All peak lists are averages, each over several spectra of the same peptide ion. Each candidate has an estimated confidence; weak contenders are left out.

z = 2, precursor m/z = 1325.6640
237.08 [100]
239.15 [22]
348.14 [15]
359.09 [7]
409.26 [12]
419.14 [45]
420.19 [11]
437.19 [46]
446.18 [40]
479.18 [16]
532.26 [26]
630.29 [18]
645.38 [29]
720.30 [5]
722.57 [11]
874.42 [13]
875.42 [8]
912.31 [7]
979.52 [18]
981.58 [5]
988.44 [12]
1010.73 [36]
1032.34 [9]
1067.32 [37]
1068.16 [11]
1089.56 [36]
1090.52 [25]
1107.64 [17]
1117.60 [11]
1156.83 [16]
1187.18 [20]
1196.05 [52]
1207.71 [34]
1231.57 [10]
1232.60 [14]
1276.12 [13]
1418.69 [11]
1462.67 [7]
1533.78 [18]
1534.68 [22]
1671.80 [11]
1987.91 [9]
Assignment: VHTVLISTQ[+0.9840]HDETVTNDEIAADLK (high); VHTVLISTQHDETVTN[+0.9840]DEIAADLK (very low)
Mods: deamidation on Q9
Fragment matches (first sequence): [(446.18, "y4"), (630.29, "y6"), (874.42, "y8"), (988.44, "y9"), (1089.56, "y10"), (1418.69, "y13"), (1533.78, "y14"), (1987.91, "y18"), (1107.64, "y20^2"), (1207.71, "y22^2"), (1276.12, "y23^2"), (237.08, "b2"), (437.19, "b4"), (1117.60, "b10"), (1232.60, "b11"), (1462.67, "b13"), (1067.32, "b19^2"), (1196.05, "b22^2"), (419.14, "b4-H2O"), (532.26, "b5-H2O"), (645.38, "b6-H2O"), (1187.18, "b22-H2O^2"), (409.26, "a4"), (722.57, "a7"), (420.19, "b4-H2O isotope"), (875.42, "y8 isotope"), (1090.52, "y10 isotope")]

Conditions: Sample from Zea mays. Precursor fragmentation: HCD. Expect fragment mass errors of up to 0.5 m/z.